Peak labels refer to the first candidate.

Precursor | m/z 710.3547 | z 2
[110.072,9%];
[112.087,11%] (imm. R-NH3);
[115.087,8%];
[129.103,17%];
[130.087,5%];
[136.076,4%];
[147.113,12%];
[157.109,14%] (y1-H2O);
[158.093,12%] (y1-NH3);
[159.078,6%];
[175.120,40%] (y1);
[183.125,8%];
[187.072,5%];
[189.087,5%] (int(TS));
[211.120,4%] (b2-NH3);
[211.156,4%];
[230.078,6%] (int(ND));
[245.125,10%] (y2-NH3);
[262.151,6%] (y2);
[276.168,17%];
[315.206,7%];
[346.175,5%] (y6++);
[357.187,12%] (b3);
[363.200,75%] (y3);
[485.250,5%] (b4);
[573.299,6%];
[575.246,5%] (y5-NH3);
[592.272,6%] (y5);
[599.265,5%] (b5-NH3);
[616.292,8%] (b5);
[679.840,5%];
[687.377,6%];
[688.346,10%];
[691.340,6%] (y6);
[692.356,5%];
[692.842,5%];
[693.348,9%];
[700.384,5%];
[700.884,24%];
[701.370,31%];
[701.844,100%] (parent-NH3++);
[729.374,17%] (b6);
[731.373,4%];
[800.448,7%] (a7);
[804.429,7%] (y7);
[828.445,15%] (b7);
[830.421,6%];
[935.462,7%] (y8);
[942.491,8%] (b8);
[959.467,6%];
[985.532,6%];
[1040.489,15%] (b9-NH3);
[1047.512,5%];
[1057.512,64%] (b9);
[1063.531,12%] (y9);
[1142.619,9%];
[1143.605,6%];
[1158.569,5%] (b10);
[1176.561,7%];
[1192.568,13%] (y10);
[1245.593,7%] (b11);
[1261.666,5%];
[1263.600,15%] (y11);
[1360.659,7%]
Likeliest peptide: RAEQMLVNDTSR (0.99)
Mods: none
Elemental formula: C56H98N20O21S
Calculated mass: 1418.6936 Da
Precursor error: +0.9 ppm
Bond coverage: 11 of 11
Stretches of unproven order: none

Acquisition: Digest: trypsin. Fragmentation = HCD.